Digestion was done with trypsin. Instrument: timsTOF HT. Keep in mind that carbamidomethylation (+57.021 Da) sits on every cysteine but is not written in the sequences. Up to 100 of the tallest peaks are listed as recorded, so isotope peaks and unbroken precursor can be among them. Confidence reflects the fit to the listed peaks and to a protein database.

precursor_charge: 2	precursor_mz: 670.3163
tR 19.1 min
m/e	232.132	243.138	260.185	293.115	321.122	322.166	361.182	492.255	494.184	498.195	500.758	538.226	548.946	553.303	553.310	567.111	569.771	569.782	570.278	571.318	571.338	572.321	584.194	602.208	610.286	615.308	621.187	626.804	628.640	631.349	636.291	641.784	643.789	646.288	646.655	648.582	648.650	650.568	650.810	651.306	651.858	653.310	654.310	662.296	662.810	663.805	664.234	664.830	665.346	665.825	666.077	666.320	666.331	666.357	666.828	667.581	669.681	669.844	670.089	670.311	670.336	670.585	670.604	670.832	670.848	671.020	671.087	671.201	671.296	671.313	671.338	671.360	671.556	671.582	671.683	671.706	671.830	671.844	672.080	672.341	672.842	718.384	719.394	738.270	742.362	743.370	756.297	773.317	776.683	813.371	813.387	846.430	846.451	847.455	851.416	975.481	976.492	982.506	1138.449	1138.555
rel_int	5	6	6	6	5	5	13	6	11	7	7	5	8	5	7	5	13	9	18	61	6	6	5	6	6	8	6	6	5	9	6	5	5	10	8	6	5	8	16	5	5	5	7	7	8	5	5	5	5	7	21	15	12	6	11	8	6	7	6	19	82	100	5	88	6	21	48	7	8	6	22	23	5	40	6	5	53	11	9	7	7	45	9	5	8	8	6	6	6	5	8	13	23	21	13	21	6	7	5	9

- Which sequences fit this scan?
  SNYEQSSQQIR
Posterior probability: 99%

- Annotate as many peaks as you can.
  631.349 is y5, 718.384 is y6, 846.451 is y7, 975.481 is y8, 1138.555 is y9, 569.782 is y9++, 626.804 is y10++, 494.184 is b4, 719.394 is y6 M+1, 847.455 is y7 M+1, 976.492 is y8 M+1

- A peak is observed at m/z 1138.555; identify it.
  At m/z 1138.555: y9, corresponding to the last 9 residues (YEQSSQQIR), charge 1+.

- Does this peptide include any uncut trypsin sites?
  None were missed.

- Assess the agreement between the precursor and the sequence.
  We calculate m/z 670.3155, so the error is +1.2 ppm.

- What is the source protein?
  Uncharacterized protein (NEF87_000854, A0ABY6HPS3), residues 668 to 678.